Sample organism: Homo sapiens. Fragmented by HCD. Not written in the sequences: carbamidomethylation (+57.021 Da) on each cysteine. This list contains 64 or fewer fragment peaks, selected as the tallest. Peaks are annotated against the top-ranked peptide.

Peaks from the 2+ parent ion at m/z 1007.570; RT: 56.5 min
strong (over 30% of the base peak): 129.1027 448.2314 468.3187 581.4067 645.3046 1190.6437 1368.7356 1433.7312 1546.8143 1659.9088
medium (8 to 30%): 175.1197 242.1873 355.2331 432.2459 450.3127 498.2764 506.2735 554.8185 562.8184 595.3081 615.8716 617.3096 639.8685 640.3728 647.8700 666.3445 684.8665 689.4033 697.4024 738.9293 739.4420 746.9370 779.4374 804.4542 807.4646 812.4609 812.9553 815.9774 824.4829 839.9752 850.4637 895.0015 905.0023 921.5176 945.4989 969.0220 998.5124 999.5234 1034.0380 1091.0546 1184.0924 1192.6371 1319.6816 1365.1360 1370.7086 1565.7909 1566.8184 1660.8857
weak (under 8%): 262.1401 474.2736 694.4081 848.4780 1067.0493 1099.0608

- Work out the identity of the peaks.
  262.1401 y2+ +DK, 432.2459 y4+ +GL, 595.3081 y5+ +Y, 666.3445 y6+ +A, 779.4374 y7+ +L, 850.4637 y8+ +A, 921.5176 y9+ +A, 1190.6437 y12+ +PTA, 1319.6816 y13+ +E, 1433.7312 y14+ +N, 1546.8143 y15+ +I, 581.4067 b5+, 824.4829 b7+ +NE, 129.1027 y1-H2O+, 450.3127 b4-H2O+, 807.4646 b7-NH3+

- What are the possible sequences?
  VLRVINEPTAAALAYGLDK, 99%

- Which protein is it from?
  Stress-70 protein, mitochondrial (HSPA9, P38646), residues 216 to 234.

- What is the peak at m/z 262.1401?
  The ion at m/z 262.1401 is y2+, corresponding to the last 2 residues (DK), charge 1+.

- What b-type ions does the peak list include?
  b5 and b7.